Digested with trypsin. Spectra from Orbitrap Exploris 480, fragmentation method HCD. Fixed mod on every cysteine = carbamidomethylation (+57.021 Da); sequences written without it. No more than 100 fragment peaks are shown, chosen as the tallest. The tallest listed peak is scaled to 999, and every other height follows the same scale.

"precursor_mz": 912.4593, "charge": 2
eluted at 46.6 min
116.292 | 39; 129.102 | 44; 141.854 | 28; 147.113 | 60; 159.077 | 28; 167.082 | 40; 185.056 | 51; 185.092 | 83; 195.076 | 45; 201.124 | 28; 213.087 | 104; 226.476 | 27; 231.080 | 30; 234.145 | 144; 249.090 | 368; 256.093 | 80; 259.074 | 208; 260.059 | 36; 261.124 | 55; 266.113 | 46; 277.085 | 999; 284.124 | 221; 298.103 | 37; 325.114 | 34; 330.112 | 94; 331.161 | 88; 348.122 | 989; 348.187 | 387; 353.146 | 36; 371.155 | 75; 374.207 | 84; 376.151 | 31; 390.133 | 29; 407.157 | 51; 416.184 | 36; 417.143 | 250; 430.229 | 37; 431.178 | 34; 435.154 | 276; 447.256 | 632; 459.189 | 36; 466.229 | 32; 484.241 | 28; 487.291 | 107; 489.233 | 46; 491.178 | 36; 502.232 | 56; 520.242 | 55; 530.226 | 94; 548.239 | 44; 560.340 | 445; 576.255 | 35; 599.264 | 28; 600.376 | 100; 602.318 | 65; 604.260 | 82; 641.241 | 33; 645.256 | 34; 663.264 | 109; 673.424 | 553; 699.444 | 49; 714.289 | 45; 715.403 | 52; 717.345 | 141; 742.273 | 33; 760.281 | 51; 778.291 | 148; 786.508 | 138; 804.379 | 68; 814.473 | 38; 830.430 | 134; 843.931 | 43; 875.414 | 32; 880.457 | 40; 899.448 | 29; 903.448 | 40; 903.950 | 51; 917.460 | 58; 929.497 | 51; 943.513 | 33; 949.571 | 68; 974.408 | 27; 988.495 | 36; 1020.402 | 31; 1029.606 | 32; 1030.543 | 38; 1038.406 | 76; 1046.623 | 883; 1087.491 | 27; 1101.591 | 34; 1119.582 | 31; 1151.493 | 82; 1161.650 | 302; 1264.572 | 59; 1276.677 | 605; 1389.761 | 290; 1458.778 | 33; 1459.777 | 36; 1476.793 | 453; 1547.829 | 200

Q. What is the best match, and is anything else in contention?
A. M(ox)EASLDDPYILIVNSK - confident

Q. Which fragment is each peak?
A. [(277.085, "b2"), (348.122, "b3"), (1046.623, "y9"), (447.256, "y4"), (1276.677, "y11"), (673.424, "y6"), (1476.793, "y13"), (560.340, "y5"), (348.187, "y3"), (249.090, "a2"), (1161.650, "y10"), (1389.761, "y12"), (435.154, "b4"), (417.143, "b4-H2O"), (284.124, "b3-CH4SO"), (259.074, "b2-H2O"), (1547.829, "y14"), (778.291, "b7"), (234.145, "y2"), (786.508, "y7"), (830.430, "y15-NH3 2+"), (663.264, "b6"), (487.291, "int(PYIL)"), (213.087, "b2-CH4SO"), (600.376, "int(PYILI)"), (530.226, "b5-H2O"), (330.112, "b3-H2O"), (331.161, "y3-NH3"), (374.207, "int(PYI)"), (1151.493, "b10"), (1038.406, "b9"), (371.155, "b4-CH4SO"), (949.571, "y8"), (147.113, "y1"), (1264.572, "b11"), (520.242, "a5"), (261.124, "int(PY)"), (760.281, "b7-H2O"), (903.950, "precursor-NH3 2+"), (407.157, "a4"), (699.444, "int(PYILIV)"), (489.233, "int(DPYI)"), (714.289, "b7-CH4SO"), (129.102, "y1-H2O"), (548.239, "b5"), (903.448, "precursor-H2O 2+"), (880.457, "precursor-CH4SO 2+"), (430.229, "y4-NH3"), (1459.777, "y13-NH3"), (491.178, "int(DDPY)"), (431.178, "int(SLDD)"), (645.256, "b6-H2O"), (1458.778, "y13-H2O"), (1029.606, "y9-NH3"), (1020.402, "b9-H2O"), (376.151, "int(DPY)"), (484.241, "b5-CH4SO"), (599.264, "b6-CH4SO"), (201.124, "int(SL)"), (159.077, "int(AS)"), (1087.491, "b10-CH4SO"), (974.408, "b9-CH4SO")]

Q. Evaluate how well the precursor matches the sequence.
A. The error is +1.0 ppm relative to the theoretical m/z of 912.4584.

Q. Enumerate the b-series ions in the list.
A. b2, b3, b4, b5, b6, b7, b9, b10 and b11.